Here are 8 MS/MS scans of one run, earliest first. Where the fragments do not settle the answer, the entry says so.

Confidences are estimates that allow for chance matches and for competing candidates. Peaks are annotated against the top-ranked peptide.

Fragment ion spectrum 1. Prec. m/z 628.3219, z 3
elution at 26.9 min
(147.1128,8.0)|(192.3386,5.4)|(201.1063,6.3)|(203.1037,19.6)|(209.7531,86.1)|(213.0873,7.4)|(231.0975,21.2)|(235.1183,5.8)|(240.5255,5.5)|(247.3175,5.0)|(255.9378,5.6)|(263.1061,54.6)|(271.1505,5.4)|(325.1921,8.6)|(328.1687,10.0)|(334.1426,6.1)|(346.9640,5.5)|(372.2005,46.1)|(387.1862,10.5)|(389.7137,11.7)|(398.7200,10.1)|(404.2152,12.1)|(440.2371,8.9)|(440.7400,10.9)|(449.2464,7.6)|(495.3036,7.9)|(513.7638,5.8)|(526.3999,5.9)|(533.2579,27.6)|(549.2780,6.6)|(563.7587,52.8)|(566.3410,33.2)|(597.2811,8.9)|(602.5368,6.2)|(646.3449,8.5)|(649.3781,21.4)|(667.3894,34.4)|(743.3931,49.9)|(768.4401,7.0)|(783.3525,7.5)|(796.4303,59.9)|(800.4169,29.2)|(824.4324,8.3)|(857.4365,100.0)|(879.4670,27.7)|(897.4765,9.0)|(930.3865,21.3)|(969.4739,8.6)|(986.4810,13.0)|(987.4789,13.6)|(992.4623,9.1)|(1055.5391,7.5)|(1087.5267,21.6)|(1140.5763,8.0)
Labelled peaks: nothing assigned
Call: unknown
Precursor neutral mass: 1881.944 Da

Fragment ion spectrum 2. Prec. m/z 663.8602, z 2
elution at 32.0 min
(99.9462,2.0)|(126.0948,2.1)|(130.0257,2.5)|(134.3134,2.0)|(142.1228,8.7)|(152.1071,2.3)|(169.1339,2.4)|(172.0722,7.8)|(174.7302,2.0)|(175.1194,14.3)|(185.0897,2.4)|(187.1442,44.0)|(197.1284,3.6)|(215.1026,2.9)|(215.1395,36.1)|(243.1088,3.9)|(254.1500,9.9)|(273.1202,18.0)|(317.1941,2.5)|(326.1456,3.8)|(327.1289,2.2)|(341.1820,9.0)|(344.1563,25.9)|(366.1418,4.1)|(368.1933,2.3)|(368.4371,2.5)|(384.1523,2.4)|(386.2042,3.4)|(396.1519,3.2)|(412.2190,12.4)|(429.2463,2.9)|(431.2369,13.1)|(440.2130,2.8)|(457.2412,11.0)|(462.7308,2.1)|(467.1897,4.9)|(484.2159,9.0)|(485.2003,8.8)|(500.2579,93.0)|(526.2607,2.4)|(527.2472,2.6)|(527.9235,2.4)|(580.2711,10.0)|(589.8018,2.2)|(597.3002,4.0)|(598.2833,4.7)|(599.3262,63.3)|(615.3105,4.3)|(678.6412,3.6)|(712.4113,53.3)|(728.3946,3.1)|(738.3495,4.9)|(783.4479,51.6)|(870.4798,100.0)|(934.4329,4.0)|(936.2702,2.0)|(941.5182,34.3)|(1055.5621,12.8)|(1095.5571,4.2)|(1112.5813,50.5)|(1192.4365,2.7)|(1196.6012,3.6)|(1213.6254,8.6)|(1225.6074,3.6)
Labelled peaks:
y1 175.1194
y3 317.1941
y4 431.2369
y5 500.2579
y6 599.3262
y7 712.4113
y8 783.4479
y9 870.4798
y10 941.5182
y11 1055.5621
y12 1112.5813
y13 1213.6254
b2 215.1395
b4 386.2042
b5 457.2412
b7 615.3105
b8 728.3946
y12-NH3 1095.5571
y13-NH3 1196.6012
b2-H2O 197.1284
b3-H2O 254.1500
b4-H2O 368.1933
b5-NH3 440.2130
b6-H2O 526.2607
b6-NH3 527.2472
b7-H2O 597.3002
b7-NH3 598.2833
a2 187.1442
a5 429.2463
internal GN 172.0722
internal GNA 243.1088
internal TGN 273.1202
internal S[-18.0106]NAA 326.1456
internal TGNA 344.1563
Call: ITGNASAIVS[-18.0106]NAAR [90%]
Mods: dehydration on S10 | Monoisotopic mass: 1325.7052 Da | Cleavages seen: 12 of 13 | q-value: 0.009 | Source protein: C-phycocyanin beta subunit (cpcB, Q54714) | Organism: Synechocystis sp. | Precursor neutral mass: 1325.706 Da | Stretches of unproven order: none

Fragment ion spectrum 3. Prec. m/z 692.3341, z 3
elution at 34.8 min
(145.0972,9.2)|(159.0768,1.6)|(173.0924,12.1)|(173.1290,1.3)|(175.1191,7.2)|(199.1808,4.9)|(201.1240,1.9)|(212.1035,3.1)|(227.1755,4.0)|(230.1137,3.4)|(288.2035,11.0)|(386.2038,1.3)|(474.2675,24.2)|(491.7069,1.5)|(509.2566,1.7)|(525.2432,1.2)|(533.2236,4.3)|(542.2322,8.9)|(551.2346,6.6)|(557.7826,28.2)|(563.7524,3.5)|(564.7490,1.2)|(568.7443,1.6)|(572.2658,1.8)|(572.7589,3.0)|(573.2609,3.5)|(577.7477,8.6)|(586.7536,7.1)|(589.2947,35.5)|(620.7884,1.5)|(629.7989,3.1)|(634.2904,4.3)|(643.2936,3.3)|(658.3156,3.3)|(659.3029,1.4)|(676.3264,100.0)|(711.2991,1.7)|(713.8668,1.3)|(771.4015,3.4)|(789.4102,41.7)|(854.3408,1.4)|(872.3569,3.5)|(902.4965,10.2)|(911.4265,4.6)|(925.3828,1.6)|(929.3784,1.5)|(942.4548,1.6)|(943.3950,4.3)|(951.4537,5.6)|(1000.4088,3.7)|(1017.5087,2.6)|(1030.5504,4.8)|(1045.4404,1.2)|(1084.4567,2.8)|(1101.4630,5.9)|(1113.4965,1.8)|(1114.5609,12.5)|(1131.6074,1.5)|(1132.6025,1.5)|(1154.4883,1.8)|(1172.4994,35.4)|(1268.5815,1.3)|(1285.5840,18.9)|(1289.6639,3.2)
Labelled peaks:
y1 175.1191
y2 288.2035
y4 474.2675
y5 589.2947
y6 676.3264
y7 789.4102
y8 902.4965
y10 1030.5504
y11 1131.6074
y13 1289.6639
y14 2+ 713.8668
y19 2+ 951.4537
b2 173.0924
b3 230.1137
b9 872.3569
b10 943.3950
b12 1101.4630
b12 2+ 551.2346
b13 1172.4994
b13 2+ 586.7536
b14 1285.5840
b14 2+ 643.2936
y5-NH3 572.2658
y6-H2O 658.3156
y6-NH3 659.3029
y7-H2O 771.4015
y7-H2O 2+ 386.2038
y19-H2O 2+ 942.4548
b3-H2O 212.1035
b9-H2O 854.3408
b10-H2O 925.3828
b12-H2O 2+ 542.2322
b13-H2O 1154.4883
b13-H2O 2+ 577.7477
b14-H2O 2+ 634.2904
a2 145.0972
internal TG 159.0768
internal LS-CO 173.1290
internal LL-CO 199.1808
internal LS 201.1240
internal LL 227.1755
y11 isotope 1132.6025
Call: ATGTMGEHSATGALLSN[+0.9840]GEIR isolated at M+1 [90%]
Mods: deamidation on N17 | Monoisotopic mass: 2072.9797 Da | Cleavages seen: 15 of 20 | Source protein: D-3-phosphoglycerate dehydrogenase (serA, P73821) | Organism: Synechocystis sp. | Precursor neutral mass: 2073.980 Da (M+1 peak) | Stretches of unproven order: A1-T2, T4-E7, G18-E19

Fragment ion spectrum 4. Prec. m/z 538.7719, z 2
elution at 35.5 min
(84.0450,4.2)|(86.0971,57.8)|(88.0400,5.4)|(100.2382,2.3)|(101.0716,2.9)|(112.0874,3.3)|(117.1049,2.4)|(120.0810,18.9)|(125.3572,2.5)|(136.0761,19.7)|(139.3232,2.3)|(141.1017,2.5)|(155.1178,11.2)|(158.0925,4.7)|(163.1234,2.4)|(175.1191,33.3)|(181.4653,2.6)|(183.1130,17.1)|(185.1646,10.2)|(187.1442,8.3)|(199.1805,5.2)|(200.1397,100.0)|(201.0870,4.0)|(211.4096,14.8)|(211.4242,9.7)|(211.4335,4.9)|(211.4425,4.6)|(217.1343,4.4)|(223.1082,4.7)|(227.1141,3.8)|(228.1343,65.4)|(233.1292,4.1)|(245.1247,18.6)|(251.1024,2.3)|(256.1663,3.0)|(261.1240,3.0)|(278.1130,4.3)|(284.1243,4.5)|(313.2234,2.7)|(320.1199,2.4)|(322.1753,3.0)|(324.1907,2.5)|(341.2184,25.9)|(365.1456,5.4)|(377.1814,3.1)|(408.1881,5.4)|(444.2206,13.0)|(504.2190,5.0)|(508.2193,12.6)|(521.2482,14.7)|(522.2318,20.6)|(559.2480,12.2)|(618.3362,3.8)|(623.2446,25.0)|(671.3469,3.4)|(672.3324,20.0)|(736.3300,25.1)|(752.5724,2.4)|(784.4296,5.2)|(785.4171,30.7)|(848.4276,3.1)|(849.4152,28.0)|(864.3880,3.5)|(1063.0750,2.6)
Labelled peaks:
y1 175.1191
y4 508.2193
y5 623.2446
y6 736.3300
y7 849.4152
b2 228.1343
b3 341.2184
y1-NH3 158.0925
y4-CH4SO 444.2206
y5-CH4SO 559.2480
y6-CH4SO 672.3324
y7-CH4SO 785.4171
b3-NH3 324.1907
a2 200.1397
a3 313.2234
imm(E-H2O) 84.0450
imm(L/I) 86.0971
imm(R-NH3) 112.0874
Call: NILLN[+0.9840]EGM[+15.9949]R [98%]
Mods: deamidation on N5 and oxidation on M8 | Monoisotopic mass: 1075.5332 Da | Cleavages seen: 5 of 8 | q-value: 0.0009 | Source protein: Photosystem II D2 protein (psbD, P09192) | Organism: Synechocystis sp. | Precursor neutral mass: 1075.529 Da | Stretches of unproven order: N1-I2, E6-M8

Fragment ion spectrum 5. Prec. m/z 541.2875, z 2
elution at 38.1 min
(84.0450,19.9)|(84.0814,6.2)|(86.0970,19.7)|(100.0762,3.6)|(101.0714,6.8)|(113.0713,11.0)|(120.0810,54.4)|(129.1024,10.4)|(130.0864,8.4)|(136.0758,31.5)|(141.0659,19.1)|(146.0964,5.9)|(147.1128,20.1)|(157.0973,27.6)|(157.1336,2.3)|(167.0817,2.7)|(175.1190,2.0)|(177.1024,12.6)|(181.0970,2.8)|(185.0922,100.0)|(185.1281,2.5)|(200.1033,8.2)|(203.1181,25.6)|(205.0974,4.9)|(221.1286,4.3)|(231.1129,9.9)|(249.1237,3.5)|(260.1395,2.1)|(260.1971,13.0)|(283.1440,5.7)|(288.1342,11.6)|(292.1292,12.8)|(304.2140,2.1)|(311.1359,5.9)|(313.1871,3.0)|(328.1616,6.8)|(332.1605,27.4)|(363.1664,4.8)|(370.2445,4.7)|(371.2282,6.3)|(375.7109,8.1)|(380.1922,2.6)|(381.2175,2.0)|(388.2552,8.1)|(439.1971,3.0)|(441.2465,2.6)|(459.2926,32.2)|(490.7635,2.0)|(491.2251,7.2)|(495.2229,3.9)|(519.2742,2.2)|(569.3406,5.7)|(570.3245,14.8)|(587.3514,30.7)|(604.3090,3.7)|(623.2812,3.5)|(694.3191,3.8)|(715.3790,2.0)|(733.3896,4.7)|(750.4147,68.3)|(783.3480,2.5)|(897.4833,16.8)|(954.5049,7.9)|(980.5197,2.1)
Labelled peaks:
y1 147.1128
y2 260.1971
y3 388.2552
y4 459.2926
y5 587.3514
y6 750.4147
y6 2+ 375.7109
y7 897.4833
y8 954.5049
b2 185.0922
b3 332.1605
b4 495.2229
b5 623.2812
b6 694.3191
y1-H2O 129.1024
y1-NH3 130.0864
y3-H2O 370.2445
y3-NH3 371.2282
y5-NH3 570.3245
y6-NH3 733.3896
b2-H2O 167.0817
a1 100.0762
a2 157.0973
internal GF-CO 177.1024
internal QA 200.1033
internal GF 205.0974
internal YQ 292.1292
internal AQI 313.1871
internal QAQ 328.1616
internal YQA 363.1664
internal FYQ 439.1971
internal QAQI 441.2465
internal YQAQ 491.2251
imm(Q-NH3) 84.0450
imm(K-NH3) 84.0814
imm(L/I) 86.0970
imm(Q) 101.0714
imm(F) 120.0810
imm(Y) 136.0758
Call: [+26.0157]-TGFYQAQIK [85%] or something unlisted [15%]
Mods: an acetaldehyde adduct on the N-terminus | Monoisotopic mass: 1080.5604 Da | Cleavages seen: 8 of 8 | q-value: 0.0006 | Source protein: Large ribosomal subunit protein bL9 (rplI, P42352) | Organism: Synechocystis sp. | Precursor neutral mass: 1080.560 Da | Stretches of unproven order: none

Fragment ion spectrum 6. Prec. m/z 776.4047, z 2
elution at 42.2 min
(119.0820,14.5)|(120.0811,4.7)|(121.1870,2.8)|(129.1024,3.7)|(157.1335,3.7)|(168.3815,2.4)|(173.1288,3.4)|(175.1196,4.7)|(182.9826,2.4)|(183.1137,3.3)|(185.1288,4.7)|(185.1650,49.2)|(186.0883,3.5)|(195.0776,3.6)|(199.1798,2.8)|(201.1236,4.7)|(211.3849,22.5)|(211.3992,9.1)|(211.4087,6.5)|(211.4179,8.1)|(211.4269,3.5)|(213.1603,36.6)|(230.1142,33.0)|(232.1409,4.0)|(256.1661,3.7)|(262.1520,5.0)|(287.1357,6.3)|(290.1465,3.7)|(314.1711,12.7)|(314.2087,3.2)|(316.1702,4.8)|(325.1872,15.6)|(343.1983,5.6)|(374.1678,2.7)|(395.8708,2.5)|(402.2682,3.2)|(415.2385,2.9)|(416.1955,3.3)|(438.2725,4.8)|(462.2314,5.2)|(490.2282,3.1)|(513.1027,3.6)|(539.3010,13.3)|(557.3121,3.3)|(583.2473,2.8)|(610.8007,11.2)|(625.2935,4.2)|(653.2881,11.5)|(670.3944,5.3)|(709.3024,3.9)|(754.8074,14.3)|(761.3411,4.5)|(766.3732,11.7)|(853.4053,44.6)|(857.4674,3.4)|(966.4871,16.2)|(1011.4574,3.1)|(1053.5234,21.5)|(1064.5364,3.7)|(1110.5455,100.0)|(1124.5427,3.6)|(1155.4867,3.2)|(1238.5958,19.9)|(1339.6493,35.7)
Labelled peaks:
y1 175.1196
y2 290.1465
y4 490.2282
y5 653.2881
y6 766.3732
y7 853.4053
y8 966.4871
y9 1053.5234
y10 1110.5455
y11 1238.5958
y12 1339.6493
b2 213.1603
b3 314.2087
y11-H2O 2+ 610.8007
a2 185.1650
internal VT-CO 173.1288
internal VT-H2O 183.1137
internal QG 186.0883
internal VT 201.1236
internal TQ 230.1142
internal TQG 287.1357
internal TQGS 374.1678
Call: LVTQGSLSLYAES[+27.9949]R [35%] or LVTQGSLS[+27.9949]LYAESR [15%] or something unlisted [50%]
The peaks do not settle the modification site.
Precursor neutral mass: 1550.795 Da

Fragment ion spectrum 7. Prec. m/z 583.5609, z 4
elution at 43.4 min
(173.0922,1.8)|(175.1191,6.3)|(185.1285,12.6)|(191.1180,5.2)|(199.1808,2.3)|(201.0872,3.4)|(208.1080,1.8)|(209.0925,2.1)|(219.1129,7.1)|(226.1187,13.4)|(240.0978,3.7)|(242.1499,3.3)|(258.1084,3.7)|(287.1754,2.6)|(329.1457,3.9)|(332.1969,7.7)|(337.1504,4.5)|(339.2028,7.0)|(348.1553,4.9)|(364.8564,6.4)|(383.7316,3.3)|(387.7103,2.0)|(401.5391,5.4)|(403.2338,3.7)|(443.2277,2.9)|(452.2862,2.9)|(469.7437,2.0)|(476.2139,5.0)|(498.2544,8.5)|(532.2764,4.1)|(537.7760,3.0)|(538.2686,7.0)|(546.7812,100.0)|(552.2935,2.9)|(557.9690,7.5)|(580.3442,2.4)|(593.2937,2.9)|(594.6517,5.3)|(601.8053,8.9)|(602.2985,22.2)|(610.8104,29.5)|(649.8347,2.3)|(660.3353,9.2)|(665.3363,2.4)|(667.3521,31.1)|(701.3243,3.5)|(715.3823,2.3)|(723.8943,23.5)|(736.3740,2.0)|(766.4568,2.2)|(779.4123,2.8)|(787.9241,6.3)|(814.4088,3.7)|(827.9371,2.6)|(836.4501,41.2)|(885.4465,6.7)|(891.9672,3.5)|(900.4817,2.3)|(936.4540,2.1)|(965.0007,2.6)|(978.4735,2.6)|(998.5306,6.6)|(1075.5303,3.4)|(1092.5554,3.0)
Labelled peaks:
y1 175.1191
y8 2+ 469.7437
y9 2+ 498.2544
y10 1092.5554
y10 2+ 546.7812
y10 3+ 364.8564
y11 2+ 610.8104
y12 2+ 667.3521
y13 2+ 723.8943
y14 2+ 787.9241
y15 2+ 836.4501
y15 3+ 557.9690
y16 2+ 900.4817
y17 2+ 965.0007
b2 185.1285
b3 332.1969
b4 403.2338
b5 532.2764
b6 660.3353
b8 885.4465
b9 998.5306
y9-NH3 978.4735
y10-NH3 1075.5303
y10-H2O 2+ 537.7760
y10-NH3 2+ 538.2686
y11-H2O 2+ 601.8053
y11-NH3 2+ 602.2985
y13-NH3 2+ 715.3823
y14-NH3 2+ 779.4123
y15-NH3 2+ 827.9371
y16-NH3 2+ 891.9672
internal AE-CO 173.0922
internal FA-CO 191.1180
internal AE 201.0872
internal FA 219.1129
internal QP 226.1187
internal EQ-H2O 240.0978
internal QL 242.1499
internal EQ 258.1084
internal AEQ 329.1457
internal PQL 339.2028
internal FAE 348.1553
internal PQLI 452.2862
internal FAEQ 476.2139
internal PQLIQ 580.3442
Call: ALFAEQPQLIQPGGNAYTSR[+14.0157]R [35%] or something unlisted [65%]
Precursor neutral mass: 2330.214 Da

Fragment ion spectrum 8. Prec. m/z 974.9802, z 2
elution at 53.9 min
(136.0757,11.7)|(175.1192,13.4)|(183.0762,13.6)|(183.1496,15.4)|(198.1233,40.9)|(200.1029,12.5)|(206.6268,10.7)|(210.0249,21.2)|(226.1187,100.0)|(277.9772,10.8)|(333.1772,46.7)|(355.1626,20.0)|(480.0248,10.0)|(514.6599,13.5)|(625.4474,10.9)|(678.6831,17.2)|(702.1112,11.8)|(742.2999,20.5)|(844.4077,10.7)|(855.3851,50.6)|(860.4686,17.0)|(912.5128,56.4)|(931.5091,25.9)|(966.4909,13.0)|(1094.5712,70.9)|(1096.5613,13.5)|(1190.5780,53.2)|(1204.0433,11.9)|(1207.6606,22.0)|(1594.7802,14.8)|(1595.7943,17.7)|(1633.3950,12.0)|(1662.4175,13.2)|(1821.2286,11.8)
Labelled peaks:
y3 333.1772
y8 860.4686
y9 931.5091
y10 1094.5712
y11 1207.6606
b2 226.1187
b3 355.1626
b7 742.2999
b8 855.3851
a2 198.1233
imm(Y) 136.0757
Call: [+26.0157]-AQEGSENLYASIDLVADK [35%] or something unlisted [65%]
Precursor neutral mass: 1947.946 Da

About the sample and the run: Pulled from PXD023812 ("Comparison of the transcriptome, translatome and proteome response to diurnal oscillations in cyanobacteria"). The sample was sourced from Synechocystis sp. PCC 6803 substr. GT-I. Experimental condition: strain: PCC 6803 substrain GT-I; material: cells; medium: BG-11; setting: turbidostat photobioreactor, artificial day-night light regime, 7% CO2. Proteolytic enzyme: trypsin. The spectra come from Q Exactive HF, and fragmentation was by HCD.